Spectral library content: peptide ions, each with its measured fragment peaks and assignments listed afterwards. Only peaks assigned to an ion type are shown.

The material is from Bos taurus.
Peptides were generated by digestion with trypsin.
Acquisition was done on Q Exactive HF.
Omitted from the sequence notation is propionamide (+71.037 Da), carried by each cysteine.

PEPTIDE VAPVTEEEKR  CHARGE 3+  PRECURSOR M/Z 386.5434
84.045	6	E-H2O immonium
84.081	11	K-NH3 immonium
102.055	13	E immonium
141.103	4	internal AP-CO
143.118	63	a2
158.093	3	y1-NH3
169.098	7	internal AP
169.133	77	internal PV-CO
171.113	38	b2
173.130	4	internal VT-CO
175.119	45	y1
197.128	28	internal PV
201.124	8	internal VT
203.103	5	internal TE-CO
207.627	11	y3-H2O++
216.632	5	y3++
231.098	5	internal TE
298.177	4	internal PVT
303.214	16	y2
329.841	100	y8+++
345.673	4	y5++
360.138	3	internal TEE
396.198	35	y6++
427.216	4	internal PVTE
432.256	7	y3
436.726	4	y7-H2O++
445.733	25	y7++
485.253	8	y8-H2O++
494.258	41	y8++
529.778	8	y9++
556.262	4	internal PVTEE
561.295	13	y4
690.342	14	y5
791.387	64	y6
890.456	14	y7
Conf.: near certain, 99%

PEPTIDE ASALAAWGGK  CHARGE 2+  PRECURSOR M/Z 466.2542
84.081	14	K-NH3 immonium
86.097	100	L/I immonium
129.103	31	y1-H2O
130.086	6	y1-NH3
131.082	20	a2
141.066	6	b2-H2O
147.113	10	y1
157.134	15	internal AL-CO
159.077	17	b2
159.091	5	W immonium
185.128	10	internal AL
204.134	6	y2
212.103	29	b3-H2O
230.114	10	b3
256.165	4	internal ALA
261.156	14	y3
272.160	4	internal SAL
325.188	3	b4-H2O
351.698	5	y7++
414.235	3	b5
447.236	13	y4
518.275	17	y5
589.310	36	y6
702.391	11	y7
773.428	5	y8
Conf.: near certain, 99%